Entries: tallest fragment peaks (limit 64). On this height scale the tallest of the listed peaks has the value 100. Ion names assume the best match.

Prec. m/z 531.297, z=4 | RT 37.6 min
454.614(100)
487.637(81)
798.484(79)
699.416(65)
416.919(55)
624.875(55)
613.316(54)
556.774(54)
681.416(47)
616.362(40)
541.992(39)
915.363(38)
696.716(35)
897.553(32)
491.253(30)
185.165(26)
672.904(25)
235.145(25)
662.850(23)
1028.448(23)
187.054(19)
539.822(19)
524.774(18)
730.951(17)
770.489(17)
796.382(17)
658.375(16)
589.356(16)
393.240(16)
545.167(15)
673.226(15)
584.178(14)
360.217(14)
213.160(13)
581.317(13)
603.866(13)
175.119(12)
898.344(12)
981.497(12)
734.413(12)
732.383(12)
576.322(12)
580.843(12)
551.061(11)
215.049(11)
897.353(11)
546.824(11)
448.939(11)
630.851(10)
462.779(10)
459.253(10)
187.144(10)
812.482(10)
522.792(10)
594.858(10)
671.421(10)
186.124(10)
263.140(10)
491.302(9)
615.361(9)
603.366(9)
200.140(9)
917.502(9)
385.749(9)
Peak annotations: 796.382 y6; 981.497 y8; 491.253 y8^2; 556.774 y9^2; 613.316 y10^2; 662.850 y11^2; 699.416 b7; 798.484 b8; 897.553 b9; 732.383 y6-CH4SO; 917.502 y8-CH4SO; 459.253 y8-CH4SO^2; 524.774 y9-CH4SO^2; 581.317 y10-CH4SO^2; 630.851 y11-CH4SO^2; 671.421 a7; 770.489 a8
Putative peptide: TSLRGLAVVLMGKNTM(ox)MRK (low, 45%); else TSLRGLAVVLMGKNTMM(ox)RK (low, 40%)
Protein: Large ribosomal subunit protein uL10 (RpLP0, P19889) | Position in protein: 45-63 | Species: Drosophila melanogaster

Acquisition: Material from Drosophila melanogaster was analysed. Protease used: trypsin. Instrument: Orbitrap Eclipse; fragmentation: HCD.